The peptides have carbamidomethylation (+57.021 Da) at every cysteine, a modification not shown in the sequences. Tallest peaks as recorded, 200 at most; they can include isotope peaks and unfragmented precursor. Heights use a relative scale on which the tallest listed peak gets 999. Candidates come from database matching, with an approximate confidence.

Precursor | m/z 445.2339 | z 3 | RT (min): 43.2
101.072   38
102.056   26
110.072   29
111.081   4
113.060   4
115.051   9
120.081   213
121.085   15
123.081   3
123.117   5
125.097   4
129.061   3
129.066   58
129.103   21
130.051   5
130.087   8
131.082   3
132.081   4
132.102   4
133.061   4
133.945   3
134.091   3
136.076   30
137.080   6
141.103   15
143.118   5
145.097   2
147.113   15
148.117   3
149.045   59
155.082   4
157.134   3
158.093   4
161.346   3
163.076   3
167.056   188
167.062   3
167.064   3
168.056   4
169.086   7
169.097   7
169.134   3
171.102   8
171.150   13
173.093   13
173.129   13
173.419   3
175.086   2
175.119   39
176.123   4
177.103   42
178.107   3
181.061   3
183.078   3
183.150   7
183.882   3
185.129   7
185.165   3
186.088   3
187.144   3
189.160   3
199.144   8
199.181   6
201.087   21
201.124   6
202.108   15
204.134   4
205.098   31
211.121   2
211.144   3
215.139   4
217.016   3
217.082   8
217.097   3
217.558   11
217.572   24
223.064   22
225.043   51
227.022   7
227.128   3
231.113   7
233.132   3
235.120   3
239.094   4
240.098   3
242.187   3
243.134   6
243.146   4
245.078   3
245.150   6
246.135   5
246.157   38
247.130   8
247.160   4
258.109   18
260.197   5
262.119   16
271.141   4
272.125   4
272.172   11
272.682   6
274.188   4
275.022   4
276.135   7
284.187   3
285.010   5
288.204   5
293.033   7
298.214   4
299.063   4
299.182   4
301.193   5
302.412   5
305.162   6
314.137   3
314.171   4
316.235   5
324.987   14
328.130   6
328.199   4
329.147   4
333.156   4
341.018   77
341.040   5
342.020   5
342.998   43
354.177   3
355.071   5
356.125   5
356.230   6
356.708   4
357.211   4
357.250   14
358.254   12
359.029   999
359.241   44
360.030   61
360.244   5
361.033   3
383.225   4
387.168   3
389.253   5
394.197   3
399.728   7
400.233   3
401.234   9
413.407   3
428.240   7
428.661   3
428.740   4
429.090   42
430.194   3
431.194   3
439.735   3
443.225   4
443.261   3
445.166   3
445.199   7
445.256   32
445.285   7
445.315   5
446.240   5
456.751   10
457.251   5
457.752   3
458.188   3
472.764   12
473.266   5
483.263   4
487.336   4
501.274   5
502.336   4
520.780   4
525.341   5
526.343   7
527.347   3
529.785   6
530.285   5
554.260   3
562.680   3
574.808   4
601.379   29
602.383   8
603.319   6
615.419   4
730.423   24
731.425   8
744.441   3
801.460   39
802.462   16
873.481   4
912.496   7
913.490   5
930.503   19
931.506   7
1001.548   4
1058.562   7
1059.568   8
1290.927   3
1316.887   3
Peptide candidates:
1) AGFGAEAEK[GG]LAR (prob. 0.99)
Mods: a diglycine remnant of ubiquitin on K9
Intensity explained: 24%
Bonds covered: 10 of 11
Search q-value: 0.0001
Protein: Serine/threonine-protein kinase TAO2 (TAOK2, Q9UL54)
Protein's organism: Homo sapiens
Neutral mass: 1332.680 Da
Stretches of unproven order: A1-G2
Matched peaks:
175.119: y1
246.157: y2
359.241: y3
601.379: y4
301.193: y4++
730.423: y5
801.460: y6
401.234: y6++
930.503: y7
1001.548: y8
501.274: y8++
1058.562: y9
529.785: y9++
603.319: y10++
129.066: b2
276.135: b3
333.156: b4
158.093: y1-NH3
356.708: y5-H2O++
912.496: y7-H2O
456.751: y7-H2O++
520.780: y9-H2O++
101.072: a2
305.162: a4
240.098: internal GAE-H2O
258.109: internal GAE
262.119: internal GFG
272.125: internal AEA
329.147: internal GAEA
443.225: internal AEK[GG]
102.056: E immonium
120.081: F immonium
121.085: F immonium iso1
176.123: y1 iso1
247.160: y2 iso1
360.244: y3 iso1
457.251: y7-H2O++ iso1
457.752: y7-H2O++ iso2
530.285: y9++ iso1
602.383: y4 iso1
731.425: y5 iso1
802.462: y6 iso1
931.506: y7 iso1
1059.568: y9 iso1

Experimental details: Origin (species): Homo sapiens. Conditions of this sample: strain: U2OS; material: cells; treatment: MG132 (proteasome inhibitor); dose: 10 µM; time: 4 h; medium: DMEM with 10% fetal bovine serum; extract: diGly (K-ε-GG) antibody enrichment; fraction: pool P2. The proteins had been digested by trypsin. The mass spectrometer used was Q Exactive, with HCD as the fragmentation method.